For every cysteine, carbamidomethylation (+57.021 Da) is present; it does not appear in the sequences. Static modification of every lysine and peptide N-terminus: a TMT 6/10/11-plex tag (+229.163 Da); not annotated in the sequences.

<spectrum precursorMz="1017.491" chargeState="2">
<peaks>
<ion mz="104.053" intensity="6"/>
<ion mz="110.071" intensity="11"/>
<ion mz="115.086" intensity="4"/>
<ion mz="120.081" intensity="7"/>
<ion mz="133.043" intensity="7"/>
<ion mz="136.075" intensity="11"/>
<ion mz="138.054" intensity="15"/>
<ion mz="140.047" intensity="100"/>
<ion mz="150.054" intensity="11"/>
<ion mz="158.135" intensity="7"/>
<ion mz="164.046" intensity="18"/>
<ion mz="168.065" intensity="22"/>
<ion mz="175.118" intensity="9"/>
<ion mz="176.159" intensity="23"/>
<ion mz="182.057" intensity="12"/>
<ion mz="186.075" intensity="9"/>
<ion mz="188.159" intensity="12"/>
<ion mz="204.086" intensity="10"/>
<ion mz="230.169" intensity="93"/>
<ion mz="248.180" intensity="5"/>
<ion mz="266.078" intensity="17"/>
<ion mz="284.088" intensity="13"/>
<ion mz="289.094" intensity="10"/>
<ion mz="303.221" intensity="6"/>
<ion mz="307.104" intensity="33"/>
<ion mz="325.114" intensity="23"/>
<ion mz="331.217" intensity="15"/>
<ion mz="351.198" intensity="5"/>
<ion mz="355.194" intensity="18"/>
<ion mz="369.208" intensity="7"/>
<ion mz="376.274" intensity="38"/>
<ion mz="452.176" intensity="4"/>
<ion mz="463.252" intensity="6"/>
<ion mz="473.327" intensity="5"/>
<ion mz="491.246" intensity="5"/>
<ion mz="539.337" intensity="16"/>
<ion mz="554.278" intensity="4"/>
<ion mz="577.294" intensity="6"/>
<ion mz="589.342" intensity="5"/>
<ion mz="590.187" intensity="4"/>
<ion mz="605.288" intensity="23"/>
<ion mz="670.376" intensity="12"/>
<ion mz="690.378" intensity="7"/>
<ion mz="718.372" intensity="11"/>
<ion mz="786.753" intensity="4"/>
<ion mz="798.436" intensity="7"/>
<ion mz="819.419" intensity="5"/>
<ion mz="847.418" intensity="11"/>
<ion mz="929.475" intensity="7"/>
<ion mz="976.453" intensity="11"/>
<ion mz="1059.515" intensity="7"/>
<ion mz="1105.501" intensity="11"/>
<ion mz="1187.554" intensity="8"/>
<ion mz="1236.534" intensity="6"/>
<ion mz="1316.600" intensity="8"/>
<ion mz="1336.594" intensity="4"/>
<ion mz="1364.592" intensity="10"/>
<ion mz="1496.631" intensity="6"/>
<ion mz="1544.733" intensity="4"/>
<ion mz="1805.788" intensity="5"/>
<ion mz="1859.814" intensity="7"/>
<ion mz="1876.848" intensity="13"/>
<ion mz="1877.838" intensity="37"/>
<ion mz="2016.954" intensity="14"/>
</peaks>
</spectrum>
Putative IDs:
#1 TCNIEEEMQMYK 99%
Modifications: only the fixed ones
Elemental formula: C80[13C]8H142N18[15N]2O28S3
Monoisotopic mass: 2032.9674 Da
Matched intensity: 40%
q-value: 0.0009
From protein: Uncharacterized protein (NEMVEDRAFT_v1g197490, A7RI76)
Organism: Nematostella vectensis
Residues the ladder does not order: none
Ions assigned: 230.169 tag ion | 376.274 y1 | 605.288 b3 | 539.337 y2 | 331.217 b1 | 670.376 y3 | 718.372 b4 | 136.075 Imm-Y | 976.453 b6 | 847.418 b5 | 1105.501 b7 | 1364.592 b9 | 1316.600 y8 | 1187.554 y7 | 690.378 a4 | 133.043 Imm-C(cam) | 798.436 y4 | 929.475 y5 | 577.294 a3 | 303.221 a1 | 104.053 Imm-M | 463.252 a2 | 1236.534 b8 | 491.246 b2 | 819.419 a5 | 1336.594 a9

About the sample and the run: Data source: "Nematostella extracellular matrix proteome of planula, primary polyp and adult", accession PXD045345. Taxon: Nematostella vectensis. The proteins had been digested by trypsin. The instrument used was Q Exactive.